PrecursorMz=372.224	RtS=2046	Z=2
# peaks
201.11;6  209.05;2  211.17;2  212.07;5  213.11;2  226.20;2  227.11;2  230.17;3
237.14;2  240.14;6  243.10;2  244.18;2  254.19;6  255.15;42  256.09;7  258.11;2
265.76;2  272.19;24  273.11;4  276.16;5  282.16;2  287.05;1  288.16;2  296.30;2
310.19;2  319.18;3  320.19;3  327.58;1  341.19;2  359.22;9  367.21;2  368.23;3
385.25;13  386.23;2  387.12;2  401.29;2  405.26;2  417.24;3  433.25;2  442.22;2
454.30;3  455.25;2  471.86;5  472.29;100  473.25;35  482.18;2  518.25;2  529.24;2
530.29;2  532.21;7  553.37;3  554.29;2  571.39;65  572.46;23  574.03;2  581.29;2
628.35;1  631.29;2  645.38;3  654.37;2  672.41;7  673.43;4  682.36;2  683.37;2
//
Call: GTLLSPR [very low, 35%]; SLLASPR [very low, 5%]
Another sequence also explains some of the peaks.
Matched peaks, taking the likeliest candidate: [(272.19, "y2 or b3"), (341.19, "y3-H2O"), (359.22, "y3"), (367.21, "b4-H2O"), (385.25, "b4"), (386.23, "b4 13C"), (472.29, "y4"), (473.25, "y4 13C")]

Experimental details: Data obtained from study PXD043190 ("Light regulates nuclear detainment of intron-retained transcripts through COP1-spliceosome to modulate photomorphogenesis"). Sample source (organism): Arabidopsis thaliana. Experimental condition: genotype: DCS6 overexpression (YFP tag); treatment: immunoprecipitation bait DCS6 (YFP tag). Protease used: trypsin. Fragmentation was carried out by HCD, with Orbitrap Fusion as the instrument. Expect fragment mass errors of up to 0.5 m/z.